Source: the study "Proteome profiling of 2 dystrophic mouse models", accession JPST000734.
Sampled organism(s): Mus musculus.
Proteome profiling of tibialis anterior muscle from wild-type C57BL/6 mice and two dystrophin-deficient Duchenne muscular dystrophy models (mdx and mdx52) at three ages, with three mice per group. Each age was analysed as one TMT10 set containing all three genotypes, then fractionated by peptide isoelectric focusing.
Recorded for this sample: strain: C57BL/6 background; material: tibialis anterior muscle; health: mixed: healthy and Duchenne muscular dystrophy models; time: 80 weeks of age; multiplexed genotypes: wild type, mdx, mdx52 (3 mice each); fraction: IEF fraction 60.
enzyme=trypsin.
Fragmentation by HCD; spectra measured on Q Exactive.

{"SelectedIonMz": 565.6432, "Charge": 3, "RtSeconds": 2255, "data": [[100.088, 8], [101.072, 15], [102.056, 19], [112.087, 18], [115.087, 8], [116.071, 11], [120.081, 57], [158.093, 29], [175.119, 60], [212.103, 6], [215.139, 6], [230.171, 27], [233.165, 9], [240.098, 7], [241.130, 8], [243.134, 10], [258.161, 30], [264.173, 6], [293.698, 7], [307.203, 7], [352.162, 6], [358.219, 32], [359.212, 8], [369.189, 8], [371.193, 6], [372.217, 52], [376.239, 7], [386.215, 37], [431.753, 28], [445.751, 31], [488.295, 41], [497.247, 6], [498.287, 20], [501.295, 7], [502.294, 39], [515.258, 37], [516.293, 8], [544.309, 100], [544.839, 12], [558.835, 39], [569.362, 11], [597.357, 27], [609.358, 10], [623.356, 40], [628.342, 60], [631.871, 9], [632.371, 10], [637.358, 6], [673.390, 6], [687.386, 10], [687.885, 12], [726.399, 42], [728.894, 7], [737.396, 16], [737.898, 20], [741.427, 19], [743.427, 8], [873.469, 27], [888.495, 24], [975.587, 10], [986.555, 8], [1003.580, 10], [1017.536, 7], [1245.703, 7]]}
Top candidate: [+229.1629]-ERVEFILEQM[+15.9949]R
Reliability: high
Other candidates: none
PTMs: a TMT 6/10/11-plex tag on the N-terminus and oxidation on M10 | Elemental formula: C71[13C]4H124N19[15N]O22S | Mass error: +3.1 ppm | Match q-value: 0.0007 | Source protein: 26S proteasome non-ATPase regulatory subunit 12 (Psmd12, Q9D8W5) | Order taken from the database: V3-E4
Peak assignments:
- imm(Q), 101.072
- imm(E), 102.056
- imm(R-NH3), 112.087
- imm(F), 120.081
- y1-NH3, 158.093
- y1, 175.119
- int(LE-CO), 215.139
- intact tag, 230.171
- int(LE), 243.134
- b2++, 258.161
- b1, 359.212
- int(LEQ), 371.193
- b4++, 372.217
- y3-CH4SO, 386.215
- b5++, 445.751
- b2-NH3, 498.287
- b6++, 502.294
- y4-CH4SO, 515.258
- parent-CH4SO+++, 544.309
- b7++, 558.835
- b3-NH3, 597.357
- b8++, 623.356
- y5-CH4SO, 628.342
- b9++, 687.386
- b9++ isotope, 687.885
- b4-NH3, 726.399
- y6-CH4SO, 741.427
- b4, 743.427
- b5-NH3, 873.469
- y7-CH4SO, 888.495
- a6, 975.587
- b6-NH3, 986.555
- b6, 1003.580
- y8-CH4SO, 1017.536
- b8, 1245.703